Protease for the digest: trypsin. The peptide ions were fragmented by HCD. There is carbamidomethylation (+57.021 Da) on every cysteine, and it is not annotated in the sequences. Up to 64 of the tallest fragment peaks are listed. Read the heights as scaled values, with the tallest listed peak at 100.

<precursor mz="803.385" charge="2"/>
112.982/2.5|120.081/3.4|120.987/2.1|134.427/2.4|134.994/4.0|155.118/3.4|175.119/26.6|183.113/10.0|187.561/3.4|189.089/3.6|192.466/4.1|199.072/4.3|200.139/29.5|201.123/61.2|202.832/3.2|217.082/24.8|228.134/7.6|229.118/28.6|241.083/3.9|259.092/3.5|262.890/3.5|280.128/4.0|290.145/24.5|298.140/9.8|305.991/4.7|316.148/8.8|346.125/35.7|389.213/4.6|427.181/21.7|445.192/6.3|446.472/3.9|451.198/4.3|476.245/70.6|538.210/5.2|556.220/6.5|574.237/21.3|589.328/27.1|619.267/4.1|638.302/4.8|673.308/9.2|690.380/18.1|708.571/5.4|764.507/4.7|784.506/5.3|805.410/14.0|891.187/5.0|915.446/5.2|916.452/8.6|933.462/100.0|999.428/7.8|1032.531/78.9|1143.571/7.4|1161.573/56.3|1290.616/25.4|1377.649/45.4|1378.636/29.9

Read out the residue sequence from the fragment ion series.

Taking the precursor at m/z 803.385 with its charge of 2+, we get a neutral mass of 1604.755 Da.

y ladder, starting at 19.018 for water plus a proton, read from the C-terminus:
y1 175.119: +156.101 = R
y2 290.145: +115.026 = D
y3 389.213: +99.068 = V
y4 476.245: +87.032 = S
y5 589.328: +113.083 = L/I
y6 690.380: +101.052 = T
y8 933.462: +243.082 = a gap that may be D + Q, or E + N, or G + W (this step gives no order)
y9 1032.531: +99.069 = V
y10 1161.573: +129.042 = E
y11 1290.616: +129.043 = E
y12 1377.649: +87.033 = S
How far from the last y ion to MH+? 228.11 = a gap that may be D + L/I, or E + V (this step gives no order)

b ladder, read from the N-terminal end, beginning with a proton (1.007):
b2 229.118: +228.111 = a gap that may be D + L/I, or E + V, or M + P (this step gives no order)
b3 316.148: +87.030 = S
b4 445.192: +129.044 = E
b5 574.237: +129.045 = E
b6 673.308: +99.071 = V

These steps get as far as <gap 228.111>SEEV<gap 243.082>TLSVDR, leaving the gaps open. Mass does not tell L from I, so L stands for either.

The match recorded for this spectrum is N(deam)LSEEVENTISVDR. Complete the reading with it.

N(deam)L accounts for the 228.111 gap (calc. 228.111).
EN accounts for the 243.082 gap (calc. 243.086).
Its calculated mass is 1604.753 Da, and the precursor gives 1604.755.

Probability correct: 99%
Assignments: 175.119 (y1), 189.089 (int(SE-CO)), 199.072 (int(SE-H2O)), 201.123 (a2), 217.082 (int(SE)), 229.118 (b2), 241.083 (int(EE-H2O)), 259.092 (int(EE)), 290.145 (y2), 298.140 (b3-H2O), 316.148 (b3), 346.125 (int(SEE)), 389.213 (y3), 427.181 (b4-H2O), 445.192 (b4), 476.245 (y4), 556.220 (b5-H2O), 574.237 (b5), 589.328 (y5), 673.308 (b6), 690.380 (y6), 915.446 (y8-H2O), 933.462 (y8), 999.428 (b9-H2O), 1032.531 (y9), 1143.571 (y10-H2O), 1161.573 (y10), 1290.616 (y11), 1377.649 (y12)